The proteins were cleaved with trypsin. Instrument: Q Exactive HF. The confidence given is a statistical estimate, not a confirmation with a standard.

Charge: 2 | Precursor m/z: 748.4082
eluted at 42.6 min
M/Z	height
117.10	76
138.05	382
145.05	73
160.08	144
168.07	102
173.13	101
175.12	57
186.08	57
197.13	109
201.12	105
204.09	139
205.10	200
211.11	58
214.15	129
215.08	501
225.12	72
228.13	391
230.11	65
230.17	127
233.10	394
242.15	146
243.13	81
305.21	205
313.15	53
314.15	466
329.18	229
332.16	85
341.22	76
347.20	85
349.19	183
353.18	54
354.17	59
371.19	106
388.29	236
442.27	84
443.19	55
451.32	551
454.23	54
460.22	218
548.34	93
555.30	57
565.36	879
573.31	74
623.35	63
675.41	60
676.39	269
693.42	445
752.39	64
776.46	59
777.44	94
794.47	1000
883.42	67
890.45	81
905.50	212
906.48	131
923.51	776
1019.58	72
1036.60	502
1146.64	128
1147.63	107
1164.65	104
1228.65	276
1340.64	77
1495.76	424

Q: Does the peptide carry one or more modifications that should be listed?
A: Yes, it has a TMTpro tag on K10.

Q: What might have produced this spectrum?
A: MTVQLETQNK[+304.2071]
Estimated probability: 0.99
Alternative assignments: -

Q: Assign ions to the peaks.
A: 173.13 = int. TV-CO | 201.12 = int. TV | 205.10 = a_2 | 214.15 = int. QL-CO | 215.08 = b_2-H2O | 225.12 = int. LE-H2O | 228.13 = int. VQ | 230.11 = int. TQ | 233.10 = b_2 | 242.15 = int. QL | 243.13 = int. LE | 305.21 = tag ion | 314.15 = b_3-H2O | 329.18 = int. TVQ | 332.16 = b_3 | 341.22 = int. VQL | 353.18 = int. QLE-H2O | 371.19 = int. QLE | 442.27 = int. TVQL | 443.19 = b_4-NH3 | 451.32 = y_1 | 460.22 = b_4 | 548.34 = y_2-NH3 | 555.30 = b_5-H2O | 565.36 = y_2 | 573.31 = b_5 | 675.41 = y_3-H2O | 676.39 = y_3-NH3 | 693.42 = y_3 | 776.46 = y_4-H2O | 777.44 = y_4-NH3 | 794.47 = y_4 | 905.50 = y_5-H2O | 906.48 = y_5-NH3 | 923.51 = y_5 | 1019.58 = y_6-NH3 | 1036.60 = y_6 | 1146.64 = y_7-H2O | 1147.63 = y_7-NH3 | 1164.65 = y_7

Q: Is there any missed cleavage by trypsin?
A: No site was missed.

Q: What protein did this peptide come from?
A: Biliverdin reductase A (Blvra, P46844), residues 200 to 209.